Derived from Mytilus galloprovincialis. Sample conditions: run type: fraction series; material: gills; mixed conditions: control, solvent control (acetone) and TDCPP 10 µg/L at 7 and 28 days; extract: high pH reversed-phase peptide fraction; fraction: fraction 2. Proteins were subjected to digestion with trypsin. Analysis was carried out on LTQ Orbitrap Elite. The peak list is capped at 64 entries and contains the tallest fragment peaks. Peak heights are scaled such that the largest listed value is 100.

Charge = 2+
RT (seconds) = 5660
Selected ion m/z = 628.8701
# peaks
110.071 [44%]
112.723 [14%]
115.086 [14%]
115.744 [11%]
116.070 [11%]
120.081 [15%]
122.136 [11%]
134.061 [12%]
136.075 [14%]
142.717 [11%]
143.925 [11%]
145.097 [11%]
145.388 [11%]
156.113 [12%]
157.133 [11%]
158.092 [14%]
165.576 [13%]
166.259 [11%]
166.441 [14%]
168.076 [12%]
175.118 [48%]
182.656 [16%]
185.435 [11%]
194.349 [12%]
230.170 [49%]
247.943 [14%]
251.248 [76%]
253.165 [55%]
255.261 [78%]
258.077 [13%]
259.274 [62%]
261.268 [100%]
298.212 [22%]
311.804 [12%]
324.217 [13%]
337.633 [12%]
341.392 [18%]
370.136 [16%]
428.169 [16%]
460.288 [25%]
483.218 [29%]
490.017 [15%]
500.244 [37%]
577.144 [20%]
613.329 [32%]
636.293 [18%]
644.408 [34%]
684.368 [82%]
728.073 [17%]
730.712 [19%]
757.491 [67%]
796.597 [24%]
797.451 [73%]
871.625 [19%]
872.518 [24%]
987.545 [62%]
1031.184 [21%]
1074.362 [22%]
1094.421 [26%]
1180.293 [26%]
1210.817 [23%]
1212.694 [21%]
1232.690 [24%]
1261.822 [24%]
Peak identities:
158.092: y1-NH3
175.118: y1
253.165: b2-NH3
298.212: IAL internal
460.288: y4
483.218: b4-NH3
500.244: b4
613.329: b5
644.408: y6
684.368: b6
757.491: y7
797.451: b7
872.518: y8
987.545: y9
Peptide call: LRDDIALLTAR 0.99
Chemical formula: C54H97N17O17
Calculated mass: 1255.7248 Da
Mass error: +0.6 ppm
Matched intensity: 35%
Bond coverage: 7 of 10
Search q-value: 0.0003
Protein match: Mitochondria-eating protein (MGAL_10B062351, A0A8B6E895)
Observed mass: 1255.726 Da